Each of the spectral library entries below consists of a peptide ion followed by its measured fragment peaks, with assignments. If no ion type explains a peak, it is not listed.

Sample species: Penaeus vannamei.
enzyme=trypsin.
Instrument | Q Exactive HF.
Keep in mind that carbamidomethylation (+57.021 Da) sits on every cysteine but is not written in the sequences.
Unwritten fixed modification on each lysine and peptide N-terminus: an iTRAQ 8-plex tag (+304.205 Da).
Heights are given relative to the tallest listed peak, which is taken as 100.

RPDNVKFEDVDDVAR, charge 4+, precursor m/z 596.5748
175.119	100	y_1
231.157	24	b_1 2+
337.198	98	b_3 2+
345.223	57	y_3
460.247	37	y_4
570.650	65	b_9 3+
575.272	22	y_5
642.013	23	b_11 3+
674.344	39	y_6
680.357	70	b_12 3+
789.367	22	y_7
1065.484	22	y_9
Match confidence: confident

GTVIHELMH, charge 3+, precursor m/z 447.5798
102.055	12	Imm-E
110.071	100	Imm-H
156.077	72	y_1
305.208	27	intact tag
333.654	16	y_5 2+
362.229	24	b_1
406.746	18	b_5 2+
445.265	21	b_2-H2O
463.276	36	b_2
471.269	22	b_6 2+
511.234	13	y_4-H2O
562.345	32	b_3
584.314	38	b_8-H2O 2+
675.426	17	b_4
Match confidence: confident

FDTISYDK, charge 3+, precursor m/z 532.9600
136.076	84	Imm-Y
305.209	48	intact tag
451.315	100	y_1
452.274	14	b_1
566.344	53	y_2
567.302	51	b_2
650.343	34	b_3-H2O
668.353	58	b_3
729.405	18	y_3
816.439	28	y_4
850.453	17	b_5-H2O
Match confidence: confident

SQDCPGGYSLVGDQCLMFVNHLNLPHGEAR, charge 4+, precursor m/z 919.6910
110.071	11	Imm-H
133.043	11	Imm-C(cam)
136.075	92	Imm-Y
155.081	11	int. PG
173.128	10	int. SL-CO
175.119	20	y_1
201.123	12	int. SL
212.102	21	int. PGG
246.155	24	y_2
392.242	13	b_1
432.219	16	y_4
520.303	14	b_2
635.326	49	b_3
666.331	86	y_6
779.424	16	y_7
795.357	100	b_4
817.906	10	y_14 2+
874.452	9	y_15 2+
893.457	29	y_8
949.428	17	b_6
954.471	13	y_16 2+
1006.447	60	b_7
1009.992	9	y_17-NH3 2+
1010.501	13	y_17-NH3 2+ 13C
1018.497	9	y_17 2+
1104.531	36	y_19 2+
1143.592	17	y_10
1154.057	10	y_20 2+
1154.561	21	y_20 2+ 13C
1169.521	11	b_8
1238.542	28	b_9-H2O
1256.546	17	b_9
1257.637	31	y_11
1356.725	13	y_12
1369.634	9	b_10
1503.788	12	y_13
1634.825	10	y_14
Match confidence: confident

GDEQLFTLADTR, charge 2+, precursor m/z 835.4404
158.093	3	y_1-NH3
175.119	19	y_1
259.139	6	y_2-NH3
276.166	100	y_2
362.230	9	b_1
477.258	23	b_2
676.367	4	y_6
734.355	10	b_4
823.430	6	y_7
826.448	3	precursor-H2O 2+
847.444	11	b_5
936.515	3	y_8
994.517	5	b_6
1064.572	4	y_9
1077.560	3	b_7-H2O
1095.554	4	b_7
1193.614	10	y_10
1394.703	9	b_10
Match confidence: confident